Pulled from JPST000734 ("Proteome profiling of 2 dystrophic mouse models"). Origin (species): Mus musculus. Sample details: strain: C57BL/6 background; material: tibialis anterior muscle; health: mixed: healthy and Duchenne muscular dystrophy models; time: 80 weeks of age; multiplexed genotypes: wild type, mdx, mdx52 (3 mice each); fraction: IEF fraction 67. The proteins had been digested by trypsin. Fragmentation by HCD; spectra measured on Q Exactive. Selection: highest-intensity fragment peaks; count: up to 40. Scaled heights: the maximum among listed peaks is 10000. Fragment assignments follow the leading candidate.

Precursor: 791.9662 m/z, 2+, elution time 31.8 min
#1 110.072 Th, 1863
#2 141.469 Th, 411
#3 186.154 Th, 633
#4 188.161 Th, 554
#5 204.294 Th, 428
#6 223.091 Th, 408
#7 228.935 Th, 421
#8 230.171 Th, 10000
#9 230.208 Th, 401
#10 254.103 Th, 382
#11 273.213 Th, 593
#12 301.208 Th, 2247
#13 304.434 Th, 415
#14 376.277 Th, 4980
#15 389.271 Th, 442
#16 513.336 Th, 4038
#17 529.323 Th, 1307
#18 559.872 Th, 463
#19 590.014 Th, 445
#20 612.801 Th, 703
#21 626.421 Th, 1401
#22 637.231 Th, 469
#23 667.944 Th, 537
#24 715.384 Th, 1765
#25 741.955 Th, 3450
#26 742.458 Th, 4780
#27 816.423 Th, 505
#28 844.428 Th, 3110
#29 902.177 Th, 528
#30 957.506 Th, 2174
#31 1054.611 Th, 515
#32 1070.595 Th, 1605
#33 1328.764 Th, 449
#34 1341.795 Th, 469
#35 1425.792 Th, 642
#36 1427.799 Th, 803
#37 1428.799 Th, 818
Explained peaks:
ion	m/z
y1 +K(tmt)	376.277
y2 +H	513.336
y3 +L	626.421
y7	1054.611
b1 +(tmt)-A	301.208
b2 +K(succ)	529.323
b4 +GE	715.384
b5 +E	844.428
b6 +I	957.506
b7 +L	1070.595
a1	273.213
imm(H)	110.072
cleaved tag	230.171
Best candidate: (tmt)-AK(succ)GEEILHK(tmt)
Probability correct: 90%
PTMs: a TMT 6/10/11-plex tag on the N-terminus, succinylation on K2 and a TMT 6/10/11-plex tag on K9
Source protein: Nebulin (Neb, A0A571BF58)
Position in protein: 1014-1022
Taxon: Mus musculus
Precursor neutral mass: 1581.918 Da
Order not shown by the fragments: G3-E4